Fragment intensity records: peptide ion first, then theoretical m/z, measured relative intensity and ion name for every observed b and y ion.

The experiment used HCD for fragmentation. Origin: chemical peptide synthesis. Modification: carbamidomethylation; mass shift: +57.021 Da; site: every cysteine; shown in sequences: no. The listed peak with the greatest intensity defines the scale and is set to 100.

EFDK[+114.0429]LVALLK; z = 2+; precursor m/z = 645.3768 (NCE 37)
147.113 ... 100 <y1+>, 260.197 ... 91 <y2+>, 373.281 ... 41 <y3+>, 444.318 ... 97 <y4+>, 449.808 ... 5 <y7++>
543.386 ... 69 <y5+>, 656.471 ... 90 <y6+>, 747.367 ... 6 <b5+>, 898.608 ... 15 <y7+>, 917.473 ... 10 <b7+>
1013.635 ... 26 <y8+>, 1030.557 ... 7 <b8+>

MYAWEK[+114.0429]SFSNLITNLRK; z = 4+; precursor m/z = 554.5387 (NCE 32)
147.113 ... 3 <y1+>, 295.111 ... 20 <b2+>, 303.214 ... 3 <y2+>, 316.198 ... 7 <y5++>, 366.148 ... 19 <b3+>
372.740 ... 8 <y6++>, 416.298 ... 5 <y3+>, 429.282 ... 3 <y7++>, 486.303 ... 5 <y8++>, 512.295 ... 4 <y12+++>
529.819 ... 18 <y9++>, 530.341 ... 23 <y4+>, 552.228 ... 4 <b4+>, 603.354 ... 17 <y10++>, 617.336 ... 12 <y14+++>
631.389 ... 100 <y5+>, 641.015 ... 10 <y15+++>, 646.870 ... 35 <y11++>, 681.270 ... 5 <b5+>, 695.369 ... 5 <y16+++>
744.473 ... 43 <y6+>, 767.939 ... 20 <y12++>, 832.460 ... 23 <y13++>, 857.557 ... 8 <y7+>, 925.500 ... 11 <y14++>
961.018 ... 3 <y15++>, 971.600 ... 6 <y8+>, 1058.632 ... 6 <y9+>, 1205.700 ... 2 <y10+>, 1292.732 ... 4 <y11+>

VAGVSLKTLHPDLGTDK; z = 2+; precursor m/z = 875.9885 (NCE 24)
171.113 ... 4 <b2+>, 228.134 ... 15 <b3+>, 262.140 ... 7 <y2+>, 363.187 ... 4 <y3+>, 414.235 ... 7 <b5+>
420.209 ... 19 <y4+>, 527.319 ... 15 <b6+>, 533.293 ... 48 <y5+>, 655.414 ... 11 <b7+>, 712.891 ... 26 <y13++>
745.373 ... 100 <y7+>, 756.461 ... 11 <b8+>, 762.425 ... 7 <y14++>, 790.936 ... 30 <y15++>, 802.936 ... 85 <b16++>
826.454 ... 15 <y16++>, 869.545 ... 30 <b9+>, 882.432 ... 48 <y8+>, 995.516 ... 19 <y9+>, 1006.604 ... 63 <b10+>
1096.563 ... 41 <y10+>, 1218.684 ... 33 <b12+>, 1224.658 ... 26 <y11+>, 1331.768 ... 7 <b13+>, 1337.742 ... 11 <y12+>
1424.774 ... 19 <y13+>

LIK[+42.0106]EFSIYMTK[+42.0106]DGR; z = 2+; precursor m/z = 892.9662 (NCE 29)
227.175 ... 9 <b2+>, 232.140 ... 32 <y2+>, 347.167 ... 14 <y3+>, 397.281 ... 47 <b3+>, 517.273 ... 13 <y4+>
526.324 ... 19 <b4+>, 618.321 ... 25 <y5+>, 673.392 ... 4 <b5+>, 749.361 ... 39 <y6+>, 760.424 ... 5 <b6+>
779.882 ... 3 <y12++>, 836.424 ... 2 <y13++>, 912.424 ... 100 <y7+>, 1025.508 ... 34 <y8+>, 1112.541 ... 79 <y9+>
1259.609 ... 71 <y10+>, 1388.651 ... 60 <y11+>, 1558.757 ... 23 <y12+>

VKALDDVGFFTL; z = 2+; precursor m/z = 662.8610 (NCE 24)
132.102 ... 18 <y1+>, 228.171 ... 13 <b2+>, 233.150 ... 100 <y2+>, 299.208 ... 3 <b3+>, 380.218 ... 21 <y3+>
412.292 ... 13 <b4+>, 473.256 ... 5 <b9++>, 527.319 ... 4 <b5+>, 546.790 ... 9 <b10++>, 584.308 ... 5 <y5+>
597.314 ... 54 <b11++>, 642.346 ... 13 <b6+>, 683.376 ... 8 <y6+>, 741.414 ... 12 <b7+>, 798.436 ... 9 <b8+>
913.430 ... 7 <y8+>, 945.504 ... 46 <b9+>, 1026.514 ... 3 <y9+>, 1092.572 ... 80 <b10+>, 1097.551 ... 8 <y10+>
1193.620 ... 18 <b11+>, 1225.646 ... 2 <y11+>

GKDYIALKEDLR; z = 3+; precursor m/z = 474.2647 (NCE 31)
175.119 ... 9 <y1+>, 186.124 ... 22 <b2+>, 288.203 ... 100 <y2+>, 301.151 ... 10 <b3+>, 330.687 ... 12 <y5++>
387.229 ... 7 <y6++>, 403.230 ... 10 <y3+>, 422.748 ... 17 <y7++>, 464.214 ... 10 <b4+>, 479.290 ... 14 <y8++>
532.273 ... 43 <y4+>, 560.822 ... 12 <y9++>, 567.295 ... 7 <b10++>, 577.298 ... 7 <b5+>, 618.335 ... 61 <y10++>
648.335 ... 15 <b6+>, 660.367 ... 33 <y5+>, 761.419 ... 6 <b7+>, 773.452 ... 20 <y6+>, 844.489 ... 23 <y7+>
957.573 ... 3 <y8+>

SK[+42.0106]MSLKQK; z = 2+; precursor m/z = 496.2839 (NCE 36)
147.113 ... 44 <y1+>, 258.145 ... 100 <b2+>, 275.171 ... 14 <y2+>, 389.185 ... 14 <b3+>, 403.266 ... 16 <y3+>
452.768 ... 4 <y7++>, 476.217 ... 2 <b4+>, 516.350 ... 3 <y4+>, 603.382 ... 34 <y5+>, 717.396 ... 8 <b6+>
734.423 ... 65 <y6+>, 845.455 ... 3 <b7+>

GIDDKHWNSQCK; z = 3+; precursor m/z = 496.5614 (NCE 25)
147.113 ... 1 <y1+>, 171.113 ... 10 <b2+>, 286.140 ... 2 <b3+>, 307.143 ... 2 <y2+>, 333.664 ... 1 <b6++>
411.682 ... 2 <y6++>, 426.704 ... 2 <b7++>, 480.211 ... 5 <y7++>, 483.725 ... 2 <b8++>, 522.234 ... 4 <y4+>
544.259 ... 8 <y8++>, 601.772 ... 11 <y9++>, 636.277 ... 7 <y5+>, 659.286 ... 100 <y10++>, 666.321 ... 2 <b6+>
822.356 ... 5 <y6+>, 959.415 ... 3 <y7+>

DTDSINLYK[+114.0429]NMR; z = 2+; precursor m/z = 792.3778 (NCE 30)
175.119 ... 6 <y1+>, 217.082 ... 13 <b2+>, 306.159 ... 4 <y2+>, 332.109 ... 10 <b3+>, 419.141 ... 26 <b4+>
420.202 ... 16 <y3+>, 526.769 ... 2 <y7++>, 532.225 ... 4 <b5+>, 583.311 ... 3 <y8++>, 646.268 ... 3 <b6+>
662.340 ... 23 <y4+>, 684.340 ... 4 <y10++>, 759.352 ... 6 <b7+>, 825.404 ... 57 <y5+>, 938.488 ... 31 <y6+>
1052.531 ... 100 <y7+>, 1165.615 ... 14 <y8+>, 1252.647 ... 8 <y9+>, 1367.674 ... 8 <y10+>

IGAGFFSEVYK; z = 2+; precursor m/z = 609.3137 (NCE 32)
147.113 ... 9 <y1+>, 171.113 ... 66 <b2+>, 242.150 ... 12 <b3+>, 299.171 ... 4 <b4+>, 310.176 ... 22 <y2+>
409.245 ... 15 <y3+>, 446.240 ... 2 <b5+>, 460.232 ... 4 <y7++>, 538.287 ... 8 <y4+>, 625.319 ... 34 <y5+>
772.388 ... 59 <y6+>, 919.456 ... 24 <y7+>, 976.477 ... 57 <y8+>, 1047.515 ... 33 <y9+>, 1104.536 ... 100 <y10+>

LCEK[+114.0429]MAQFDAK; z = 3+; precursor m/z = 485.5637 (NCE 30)
147.113 ... 51 <y1+>, 218.150 ... 91 <y2+>, 274.122 ... 51 <b2+>, 323.155 ... 9 <b4++>, 333.177 ... 29 <y3+>
403.165 ... 16 <b3+>, 424.194 ... 9 <b6++>, 480.245 ... 80 <y4+>, 526.763 ... 10 <y8++>, 591.285 ... 54 <y9++>
608.304 ... 66 <y5+>, 645.302 ... 13 <b4+>, 671.300 ... 34 <y10++>, 679.341 ... 100 <y6+>, 776.343 ... 13 <b5+>
810.381 ... 53 <y7+>, 1052.519 ... 11 <y8+>